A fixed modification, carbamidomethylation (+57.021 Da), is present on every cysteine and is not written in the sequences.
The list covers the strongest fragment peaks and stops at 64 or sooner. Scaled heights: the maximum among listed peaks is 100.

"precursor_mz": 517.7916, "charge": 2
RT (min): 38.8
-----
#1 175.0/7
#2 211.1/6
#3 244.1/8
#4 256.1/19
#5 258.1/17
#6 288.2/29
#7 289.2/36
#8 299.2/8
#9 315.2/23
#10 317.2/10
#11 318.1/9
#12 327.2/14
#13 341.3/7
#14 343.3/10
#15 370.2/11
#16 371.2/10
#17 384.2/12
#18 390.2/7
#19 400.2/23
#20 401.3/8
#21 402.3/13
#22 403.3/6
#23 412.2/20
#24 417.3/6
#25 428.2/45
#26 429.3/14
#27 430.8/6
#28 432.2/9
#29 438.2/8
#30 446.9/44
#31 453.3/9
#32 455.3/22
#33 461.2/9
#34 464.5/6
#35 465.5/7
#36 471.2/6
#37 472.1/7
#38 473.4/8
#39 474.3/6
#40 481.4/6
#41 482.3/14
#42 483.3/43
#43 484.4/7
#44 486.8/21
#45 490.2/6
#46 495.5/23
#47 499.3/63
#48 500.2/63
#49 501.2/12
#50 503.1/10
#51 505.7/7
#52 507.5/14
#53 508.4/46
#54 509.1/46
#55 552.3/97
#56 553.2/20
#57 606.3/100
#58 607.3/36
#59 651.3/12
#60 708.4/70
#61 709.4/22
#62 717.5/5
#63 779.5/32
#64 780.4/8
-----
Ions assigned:
y(5): 455.3
y(6) +P: 552.3
y(7) +V: 651.3
y(8) +G: 708.4
y(9) +A: 779.5
y(9)^2+: 390.2
y(10)^2+ +L: 446.9
y(11)^2+ +A: 482.3
b(3) +AAL: 256.1
b(4) +A: 327.2
b(5) +G: 384.2
b(6) +V: 483.3
b(8) +PH: 717.5
y(3)-NH3: 244.1
y(5)-NH3: 438.2
a(4): 299.2
prec-H2O^2+: 509.1
b(6) isotope: 484.4
y(6) isotope: 553.2
y(8) isotope: 709.4
y(9) isotope: 780.4
Peptide candidates: {"AALAGVPHGGGK": 0.99}
Monoisotopic mass: 1033.5669 Da | Precursor mass error: +1.7 ppm | Protein's organism: Myxococcus xanthus | Residues whose order the peaks leave open: G9-K12

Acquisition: This sample is of Myxococcus xanthus DK 1622 origin. Recorded for this sample: strain: DK1622; material: colony cells from interaction zone; medium: CTT agar (1.5%); pairing: wild type with wild type (non-boundary); genotype: wild type. The protease here was trypsin. Acquisition: CID on LTQ Orbitrap Velos. Fragment masses are of low resolution, good to about 0.5 m/z.